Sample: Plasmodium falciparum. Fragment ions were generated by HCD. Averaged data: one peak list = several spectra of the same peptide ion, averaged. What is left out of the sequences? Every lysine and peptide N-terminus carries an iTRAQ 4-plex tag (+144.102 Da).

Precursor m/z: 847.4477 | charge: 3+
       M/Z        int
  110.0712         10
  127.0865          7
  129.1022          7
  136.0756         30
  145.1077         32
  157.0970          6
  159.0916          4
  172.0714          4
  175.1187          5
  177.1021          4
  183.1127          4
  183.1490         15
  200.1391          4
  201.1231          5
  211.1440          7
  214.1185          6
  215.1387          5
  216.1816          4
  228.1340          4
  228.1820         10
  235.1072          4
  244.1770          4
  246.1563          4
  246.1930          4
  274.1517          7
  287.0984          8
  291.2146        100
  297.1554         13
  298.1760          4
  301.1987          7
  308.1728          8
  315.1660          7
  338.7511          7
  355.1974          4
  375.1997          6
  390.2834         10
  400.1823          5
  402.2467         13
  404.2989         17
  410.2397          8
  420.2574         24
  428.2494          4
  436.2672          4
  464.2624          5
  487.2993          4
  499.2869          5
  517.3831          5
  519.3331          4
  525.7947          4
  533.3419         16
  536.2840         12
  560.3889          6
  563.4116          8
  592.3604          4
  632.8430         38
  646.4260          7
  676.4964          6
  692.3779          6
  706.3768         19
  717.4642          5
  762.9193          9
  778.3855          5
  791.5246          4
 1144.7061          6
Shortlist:
1. YIDFGNEYELDFVDIKK: high
Theoretical neutral mass: 2539.3212 Da
Bonds covered: 7 of 16
Fragment assignments:
* 291.21 = y1 +K
* 563.41 = y2 +K
* 676.50 = y3 +I
* 338.75 = y3++
* 791.52 = y4 +D
* 519.33 = y6++ +FV
* 308.17 = b1 +Y
* 536.28 = b3 +ID
* 136.08 = immonium Y
* 145.11 = intact tag